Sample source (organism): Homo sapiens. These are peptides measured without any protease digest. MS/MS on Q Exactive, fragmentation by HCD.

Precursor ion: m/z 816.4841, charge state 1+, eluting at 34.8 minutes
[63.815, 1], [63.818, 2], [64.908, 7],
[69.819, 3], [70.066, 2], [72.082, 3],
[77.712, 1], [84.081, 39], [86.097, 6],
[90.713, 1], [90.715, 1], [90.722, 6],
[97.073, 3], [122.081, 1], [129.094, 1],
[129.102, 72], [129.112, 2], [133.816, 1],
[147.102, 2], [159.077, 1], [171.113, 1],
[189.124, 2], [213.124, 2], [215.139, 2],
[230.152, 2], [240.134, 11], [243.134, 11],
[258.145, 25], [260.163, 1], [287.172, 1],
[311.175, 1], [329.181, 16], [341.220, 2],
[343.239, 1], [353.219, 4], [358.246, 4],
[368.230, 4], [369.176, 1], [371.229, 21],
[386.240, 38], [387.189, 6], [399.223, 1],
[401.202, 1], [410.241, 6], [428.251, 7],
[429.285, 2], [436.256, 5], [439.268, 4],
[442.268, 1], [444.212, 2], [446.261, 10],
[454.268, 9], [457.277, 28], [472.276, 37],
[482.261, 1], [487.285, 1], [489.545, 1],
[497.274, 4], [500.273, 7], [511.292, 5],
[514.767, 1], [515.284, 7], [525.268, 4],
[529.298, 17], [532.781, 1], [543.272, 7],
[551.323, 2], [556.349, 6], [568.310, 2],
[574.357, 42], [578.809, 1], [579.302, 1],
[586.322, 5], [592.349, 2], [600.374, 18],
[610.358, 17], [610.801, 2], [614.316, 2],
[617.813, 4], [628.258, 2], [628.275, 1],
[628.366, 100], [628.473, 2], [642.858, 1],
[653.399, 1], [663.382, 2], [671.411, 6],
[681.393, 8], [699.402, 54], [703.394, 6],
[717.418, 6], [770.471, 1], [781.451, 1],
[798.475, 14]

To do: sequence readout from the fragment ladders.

Precursor m/z 816.4841 at 1+ works out to 815.477 Da neutral mass.

y ladder as read from the C-terminus, with water plus a proton (19.018) as the base:
y2 189.124: +170.106 = a gap (could be A + V, or G + L/I, in either order)
y? 446.261: +257.137 = a gap (could be E + K, or R + T, in either order)
y? 574.357: +128.096 = K
y? 703.394: +129.037 = E
Spacing between the final y ion and MH+: 113.09 = L/I

Stepping through the b ions from the N-terminus, beginning from a proton (1.007):
b2 243.134: +242.127 = a gap (could be E + L/I, or K + N, in either order)
b3 371.229: +128.095 = K
b4 472.276: +101.047 = T
b5 529.298: +57.022 = G
b6 628.366: +99.068 = V
b7 699.402: +71.036 = A
(MH+ - H2O) less the final b ion: 99.07 = V

We match the spectrum to LEKTGVAV, calculated mass 815.475 Da. Note that the steps do not separate L from I.

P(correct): 99%
Peak annotations: 628.366 = b6 | 699.402 = b7 | 574.357 = y6 | 84.081 = imm K-NH3 | 386.240 = int KTGV | 472.276 = b4 | 258.145 = int EK | 371.229 = b3 | 600.374 = a6 | 610.358 = b6-H2O | 529.298 = b5 | 329.181 = int TGVA | 798.475 = precursor-H2O | 240.134 = int EK-H2O | 243.134 = b2 | 446.261 = y5 | 454.268 = b4-H2O | 681.393 = b7-H2O | 428.251 = y5-H2O | 703.394 = y7 | 556.349 = y6-H2O | 671.411 = a7 | 86.097 = imm L/I | 511.292 = b5-H2O | 72.082 = imm V | 215.139 = a2 | 189.124 = y2 | 230.152 = int KT | 171.113 = y2-H2O | 159.077 = int TG | 287.172 = int KTG